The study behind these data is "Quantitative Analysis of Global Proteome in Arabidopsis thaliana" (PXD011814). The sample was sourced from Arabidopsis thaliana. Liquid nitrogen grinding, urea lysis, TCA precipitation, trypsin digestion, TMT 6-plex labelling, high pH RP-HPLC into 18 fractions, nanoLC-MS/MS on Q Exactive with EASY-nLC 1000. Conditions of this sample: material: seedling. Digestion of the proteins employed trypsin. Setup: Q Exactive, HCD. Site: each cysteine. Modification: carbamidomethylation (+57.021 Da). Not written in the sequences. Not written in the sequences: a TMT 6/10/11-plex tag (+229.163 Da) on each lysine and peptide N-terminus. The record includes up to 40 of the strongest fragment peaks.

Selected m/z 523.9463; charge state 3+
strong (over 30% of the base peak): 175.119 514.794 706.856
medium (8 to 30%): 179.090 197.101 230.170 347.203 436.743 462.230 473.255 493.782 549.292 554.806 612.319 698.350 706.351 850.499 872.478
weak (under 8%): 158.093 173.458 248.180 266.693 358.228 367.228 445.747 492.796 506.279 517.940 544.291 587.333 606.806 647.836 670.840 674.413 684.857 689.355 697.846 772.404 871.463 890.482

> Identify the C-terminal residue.
R, arginine.

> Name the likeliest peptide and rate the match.
QDYKDDATR 99%

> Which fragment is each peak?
{"y1": 175.119, "b6^2": 612.319, "whole tag": 230.170, "y3": 347.203, "b5^2": 554.806, "y7^2": 549.292, "b2": 473.255, "y4": 462.230, "b7^2": 647.836, "precursor-H2O^3": 517.940, "y1-NH3": 158.093, "y8^2": 606.806, "b8-H2O^2": 689.355, "b1": 358.228}